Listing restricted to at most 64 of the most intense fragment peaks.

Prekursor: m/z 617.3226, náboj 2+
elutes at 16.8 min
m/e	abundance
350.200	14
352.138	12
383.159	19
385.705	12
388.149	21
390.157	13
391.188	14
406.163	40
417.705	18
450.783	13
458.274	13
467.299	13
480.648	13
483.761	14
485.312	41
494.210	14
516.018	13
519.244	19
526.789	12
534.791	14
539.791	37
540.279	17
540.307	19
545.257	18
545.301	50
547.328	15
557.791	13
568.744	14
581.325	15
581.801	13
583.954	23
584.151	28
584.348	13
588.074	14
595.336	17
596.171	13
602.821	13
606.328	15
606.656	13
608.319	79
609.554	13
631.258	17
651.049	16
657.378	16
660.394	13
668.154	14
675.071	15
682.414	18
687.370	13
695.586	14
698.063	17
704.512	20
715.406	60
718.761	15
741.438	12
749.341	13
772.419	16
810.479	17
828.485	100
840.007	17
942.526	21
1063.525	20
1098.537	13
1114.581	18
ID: GIKSVTELNGDT
Match confidence: 0.99
PTMs: none | From protein: Fatty acid-binding protein, liver (Fabp1, P12710) | Protein positions: 97-108 | Order not fixed by the main ion series: G1-I2, K3-V5, T6-E7, G10-D11
Identified fragments: y4-18 (388.149), y4 (406.163), b5-18 (467.299), b5 (485.312), y5 (519.244), b11^2 (557.791), prec-18^2 (608.319), y6-17 (631.258), b7 (715.406), y7 (749.341), b8-18 (810.479), b8 (828.485), b9 (942.526), y10 (1063.525), b11 (1114.581)

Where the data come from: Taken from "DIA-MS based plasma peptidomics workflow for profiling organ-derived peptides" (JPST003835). Material from Mus musculus was analysed. Note that the peptides were measured with no protease digestion. Acquisition instrument: timsTOF HT.